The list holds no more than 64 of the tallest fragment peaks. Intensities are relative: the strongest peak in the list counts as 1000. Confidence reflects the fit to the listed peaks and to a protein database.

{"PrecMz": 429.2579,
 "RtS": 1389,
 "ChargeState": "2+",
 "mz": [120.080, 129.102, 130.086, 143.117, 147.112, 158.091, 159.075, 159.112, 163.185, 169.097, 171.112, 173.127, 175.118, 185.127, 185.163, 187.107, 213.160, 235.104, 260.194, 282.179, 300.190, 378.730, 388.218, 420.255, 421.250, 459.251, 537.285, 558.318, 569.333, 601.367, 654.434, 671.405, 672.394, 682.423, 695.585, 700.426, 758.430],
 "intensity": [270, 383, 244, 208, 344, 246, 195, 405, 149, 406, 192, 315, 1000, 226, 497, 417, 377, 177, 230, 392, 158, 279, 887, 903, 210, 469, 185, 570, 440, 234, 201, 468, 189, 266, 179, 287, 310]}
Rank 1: VSLVAPSGK 0.99
PTMs: none; Error: -0.7 ppm; Backbone bonds with an ion: 6 of 8; Organism: Caenorhabditis elegans; Measured neutral mass: 856.501 Da; Order not shown by the fragments: P6-G8
What each peak is: y(1)-H2O (129.102), y(1)-NH3 (130.086), internal VA-CO (143.117), y(1) (147.112), a(2) (159.112), b(2)-H2O (169.097), internal VA (171.112), internal LV-CO (185.163), b(2) (187.107), internal LV (213.160), b(3)-H2O (282.179), b(3) (300.190), y(4) (388.218), precursor-H2O^2 (420.255), y(5) (459.251), y(6) (558.318), y(7) (671.405), y(8) (758.430)

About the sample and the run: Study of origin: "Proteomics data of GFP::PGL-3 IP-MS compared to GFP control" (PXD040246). Sampled organism(s): Caenorhabditis elegans. Experimental condition: material: embryos; treatment: heat stress (26 °C); extract: GFP-Trap immunoprecipitation. Digestion was done with trypsin. How were the spectra acquired? On Orbitrap Exploris 480, using HCD.